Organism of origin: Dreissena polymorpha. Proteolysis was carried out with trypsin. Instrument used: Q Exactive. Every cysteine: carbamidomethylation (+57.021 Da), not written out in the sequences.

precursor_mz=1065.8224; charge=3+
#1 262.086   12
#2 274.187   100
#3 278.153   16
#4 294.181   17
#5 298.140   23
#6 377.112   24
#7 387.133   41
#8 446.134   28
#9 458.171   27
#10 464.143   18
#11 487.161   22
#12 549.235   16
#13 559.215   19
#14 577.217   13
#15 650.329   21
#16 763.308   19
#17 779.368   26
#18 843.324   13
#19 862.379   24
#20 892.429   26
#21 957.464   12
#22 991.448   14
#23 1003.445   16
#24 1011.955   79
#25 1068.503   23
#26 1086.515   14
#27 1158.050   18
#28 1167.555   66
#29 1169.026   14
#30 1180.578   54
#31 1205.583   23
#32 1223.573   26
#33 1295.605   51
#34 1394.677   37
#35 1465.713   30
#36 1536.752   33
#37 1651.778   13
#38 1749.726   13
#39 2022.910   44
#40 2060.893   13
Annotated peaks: 274.187 y2 +VR | 650.329 y5 +NFD | 779.368 y6 +E | 1180.578 y9 +CKI | 1295.605 y10 +D | 1394.677 y11 +V | 1465.713 y12 +A | 1536.752 y13 +A | 1651.778 y14 +D | 2022.910 y17 +PNC | 1011.955 y17²⁺ | 1068.503 y18²⁺ +L | 1167.555 y20²⁺ +PT | 262.086 b2 +CT | 377.112 b3 +D | 464.143 b4 +S | 763.308 b6 +LW | 862.379 b7 +V | 1003.445 y17-NH3²⁺ | 446.134 b4-H2O | 559.215 b5-H2O | 487.161 PNCD internal
Ranking: {"CTDSLWVPTLPNCDAAVDCKIENFDVR": "confident"}
Modified residues: only the fixed ones
Elemental formula: C136H211N37O46S3
Calculated monoisotopic mass: 3194.4471 Da
Mass error: -0.5 ppm
Cleavages seen: 16 of 26
Measured neutral mass: 3194.445 Da
Order taken from the database: C1-T2, L5-W6, P8-T9, P11-C13, C19-I21, N23-D25, V26-R27